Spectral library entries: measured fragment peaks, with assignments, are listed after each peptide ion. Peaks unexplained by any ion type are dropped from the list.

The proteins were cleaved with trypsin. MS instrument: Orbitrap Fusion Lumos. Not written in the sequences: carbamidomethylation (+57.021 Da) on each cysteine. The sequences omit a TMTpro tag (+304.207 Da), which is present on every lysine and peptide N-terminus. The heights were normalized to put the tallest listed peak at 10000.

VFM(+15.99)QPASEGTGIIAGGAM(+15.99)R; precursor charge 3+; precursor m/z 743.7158
169.097 583 internal PA
238.118 741 internal PAS-H2O
256.129 742 internal PAS
305.214 919 cleaved tag
376.288 865 a1
385.172 481 internal PASE
386.214 470 y4-CH4SO
404.283 3743 b1
443.235 2157 y5-CH4SO
507.233 2583 y5
514.272 3181 y6-CH4SO
551.352 5703 b2
578.271 2888 y6
627.356 3459 y7-CH4SO
634.387 882 b3-CH4SO
691.354 3711 y7
698.387 4646 b3
740.441 939 y8-CH4SO
762.448 1888 b4-CH4SO
797.460 3252 y9-CH4SO
798.453 1426 a4
804.438 613 y8
826.445 10000 b4
861.460 1687 y9
898.511 690 y10-CH4SO
955.531 3347 y11-CH4SO
962.511 495 y10
994.535 1949 b6
1001.523 468 y11-H2O
1019.530 1431 y11
1081.562 580 b7
1084.572 927 y12-CH4SO
1148.572 459 y12
1171.604 2122 y13-CH4SO
1235.599 1119 y13
1339.694 1017 y15-CH4SO
Est. probability: 99%